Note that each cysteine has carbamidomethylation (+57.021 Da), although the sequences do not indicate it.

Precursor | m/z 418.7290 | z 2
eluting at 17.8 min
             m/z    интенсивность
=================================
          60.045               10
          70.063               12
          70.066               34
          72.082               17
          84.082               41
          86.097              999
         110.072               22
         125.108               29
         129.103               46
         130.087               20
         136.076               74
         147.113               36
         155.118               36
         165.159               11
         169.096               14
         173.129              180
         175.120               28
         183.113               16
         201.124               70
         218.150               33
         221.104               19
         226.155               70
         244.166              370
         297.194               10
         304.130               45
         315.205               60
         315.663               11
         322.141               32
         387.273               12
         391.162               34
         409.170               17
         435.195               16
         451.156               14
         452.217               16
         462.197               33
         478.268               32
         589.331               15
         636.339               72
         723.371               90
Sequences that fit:
1) LSGTYAPK [99%]
Modifications: none | Molecular formula: C38H61N9O12 | Theoretical neutral mass: 835.4440 Da | Precursor error: -0.6 ppm | Bond coverage: 6 of 7 | Taxon: Gibberella zeae | Residues the ladder does not order: G3-T4
Labelled peaks:
147.113 y1
244.166 y2
315.205 y3
478.268 y4
636.339 y6
723.371 y7
201.124 b2
129.103 y1-H2O
130.087 y1-NH3
226.155 y2-H2O
297.194 y3-H2O
183.113 b2-H2O
173.129 a2
169.096 int AP
304.130 int GTY-H2O
322.141 int GTY
60.045 imm(S)
70.066 imm(P)
84.082 imm(K-NH3)
86.097 imm(L/I)
136.076 imm(Y)

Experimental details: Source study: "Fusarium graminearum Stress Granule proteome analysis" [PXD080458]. Taxon: Fusarium graminearum. Conditions of this sample: extract: stress granule-enriched fraction. Cleaved with trypsin. Acquired on Q Exactive.